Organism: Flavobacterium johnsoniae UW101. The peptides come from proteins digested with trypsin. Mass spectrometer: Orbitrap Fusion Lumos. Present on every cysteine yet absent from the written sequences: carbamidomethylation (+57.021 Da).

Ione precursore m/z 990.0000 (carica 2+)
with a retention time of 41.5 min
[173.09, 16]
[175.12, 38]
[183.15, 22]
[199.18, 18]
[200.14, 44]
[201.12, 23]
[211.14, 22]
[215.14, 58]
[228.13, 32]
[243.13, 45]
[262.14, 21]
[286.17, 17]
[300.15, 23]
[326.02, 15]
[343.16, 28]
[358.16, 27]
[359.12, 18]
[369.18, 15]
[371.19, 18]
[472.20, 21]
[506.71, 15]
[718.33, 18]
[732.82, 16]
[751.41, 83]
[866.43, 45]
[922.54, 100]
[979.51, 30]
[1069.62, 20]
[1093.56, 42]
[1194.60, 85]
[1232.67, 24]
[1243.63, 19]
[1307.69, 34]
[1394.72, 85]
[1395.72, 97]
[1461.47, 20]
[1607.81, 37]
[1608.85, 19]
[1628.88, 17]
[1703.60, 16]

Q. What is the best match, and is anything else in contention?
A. IEDNISLTNLDYLNVSR
ID confidence: 99%

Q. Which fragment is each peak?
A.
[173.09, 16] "none"
[175.12, 38] "y1"
[183.15, 22] "none"
[199.18, 18] "none"
[200.14, 44] "NI-CO internal"
[201.12, 23] "IS internal"
[211.14, 22] "none"
[215.14, 58] "a2"
[228.13, 32] "NI internal"
[243.13, 45] "b2"
[262.14, 21] "none"
[286.17, 17] "none"
[300.15, 23] "none"
[326.02, 15] "none"
[343.16, 28] "DNI internal"
[358.16, 27] "b3"
[359.12, 18] "EDN internal"
[369.18, 15] "none"
[371.19, 18] "none"
[472.20, 21] "b4"
[506.71, 15] "none"
[718.33, 18] "none"
[732.82, 16] "none"
[751.41, 83] "y6"
[866.43, 45] "y7"
[922.54, 100] "none"
[979.51, 30] "y8"
[1069.62, 20] "none"
[1093.56, 42] "y9"
[1194.60, 85] "y10"
[1232.67, 24] "none"
[1243.63, 19] "none"
[1307.69, 34] "y11"
[1394.72, 85] "y12"
[1395.72, 97] "y12 13C"
[1461.47, 20] "none"
[1607.81, 37] "none"
[1608.85, 19] "none"
[1628.88, 17] "none"
[1703.60, 16] "none"

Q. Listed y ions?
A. y1, y6, y7, y8, y9, y10, y11 and y12.

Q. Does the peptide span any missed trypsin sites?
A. Missed sites: 0.

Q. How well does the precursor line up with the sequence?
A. Using the theoretical m/z of 990.0076, one obtains an error of -7.7 ppm.

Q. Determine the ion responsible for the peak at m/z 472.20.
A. The peak at m/z 472.20 belongs to b4, i.e. the first 4 residues (IEDN), charge 1+.